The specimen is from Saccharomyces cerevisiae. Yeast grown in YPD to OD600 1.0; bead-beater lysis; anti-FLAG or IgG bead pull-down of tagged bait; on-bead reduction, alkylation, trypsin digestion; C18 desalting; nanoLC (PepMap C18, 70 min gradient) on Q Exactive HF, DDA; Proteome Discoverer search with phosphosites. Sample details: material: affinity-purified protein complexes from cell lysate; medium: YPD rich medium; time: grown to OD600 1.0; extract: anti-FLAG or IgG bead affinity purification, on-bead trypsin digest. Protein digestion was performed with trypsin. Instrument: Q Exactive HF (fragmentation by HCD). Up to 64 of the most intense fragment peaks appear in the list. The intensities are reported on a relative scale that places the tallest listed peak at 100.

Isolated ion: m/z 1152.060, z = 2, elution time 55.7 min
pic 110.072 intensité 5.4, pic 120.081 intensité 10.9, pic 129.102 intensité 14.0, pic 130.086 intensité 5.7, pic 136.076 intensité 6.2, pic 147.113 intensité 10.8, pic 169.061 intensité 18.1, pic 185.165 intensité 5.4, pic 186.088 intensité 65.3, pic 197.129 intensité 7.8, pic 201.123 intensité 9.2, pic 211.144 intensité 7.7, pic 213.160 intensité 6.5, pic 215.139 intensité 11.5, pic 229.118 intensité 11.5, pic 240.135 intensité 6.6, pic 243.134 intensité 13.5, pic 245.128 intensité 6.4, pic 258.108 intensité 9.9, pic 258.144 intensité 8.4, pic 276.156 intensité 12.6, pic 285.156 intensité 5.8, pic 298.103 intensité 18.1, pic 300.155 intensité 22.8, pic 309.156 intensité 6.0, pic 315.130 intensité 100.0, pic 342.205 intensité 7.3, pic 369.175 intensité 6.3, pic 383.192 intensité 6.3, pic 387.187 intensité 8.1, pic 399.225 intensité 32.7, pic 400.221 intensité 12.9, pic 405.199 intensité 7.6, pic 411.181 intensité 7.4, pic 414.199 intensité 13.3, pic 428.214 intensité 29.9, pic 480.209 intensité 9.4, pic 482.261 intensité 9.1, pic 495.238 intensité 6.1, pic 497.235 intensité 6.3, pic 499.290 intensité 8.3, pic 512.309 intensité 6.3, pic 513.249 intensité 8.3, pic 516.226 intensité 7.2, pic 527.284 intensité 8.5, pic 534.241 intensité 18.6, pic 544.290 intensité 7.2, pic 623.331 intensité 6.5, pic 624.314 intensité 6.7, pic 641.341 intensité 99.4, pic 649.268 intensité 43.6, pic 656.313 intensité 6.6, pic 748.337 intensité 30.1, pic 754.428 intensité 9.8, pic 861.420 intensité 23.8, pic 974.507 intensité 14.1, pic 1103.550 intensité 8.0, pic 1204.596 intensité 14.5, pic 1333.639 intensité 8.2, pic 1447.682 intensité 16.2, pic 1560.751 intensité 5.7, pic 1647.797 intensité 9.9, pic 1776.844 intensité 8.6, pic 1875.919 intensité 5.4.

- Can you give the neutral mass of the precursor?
  That works out to 2302.105 Da: (m/z − 1.00728) × 2.

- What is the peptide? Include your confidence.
  1. GQEIVESLNETELLVDEEEK | 99%

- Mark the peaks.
  129.102 (y1-H2O), 130.086 (y1-NH3), 147.113 (y1), 169.061 (b2-NH3), 185.165 (IV-CO internal), 186.088 (b2), 201.123 (SL internal), 213.160 (IV internal), 215.139 (EI-CO internal), 229.118 (VE internal), 243.134 (EI internal), 258.108 (QE internal), 258.144 (y2-H2O), 276.156 (y2), 298.103 (b3-NH3), 315.130 (b3), 342.205 (EIV internal), 387.187 (y3-H2O), 400.221 (a4), 405.199 (y3), 428.214 (b4), 499.290 (a5), 516.226 (y4-H2O), 527.284 (b5), 534.241 (y4), 649.268 (y5), 748.337 (y6), 861.420 (y7), 974.507 (y8), 1103.550 (y9), 1204.596 (y10), 1333.639 (y11), 1447.682 (y12), 1647.797 (y14), 1776.844 (y15), 1875.919 (y16)

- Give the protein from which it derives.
  Nucleosome assembly protein (NAP1, P25293), residues 153 to 172.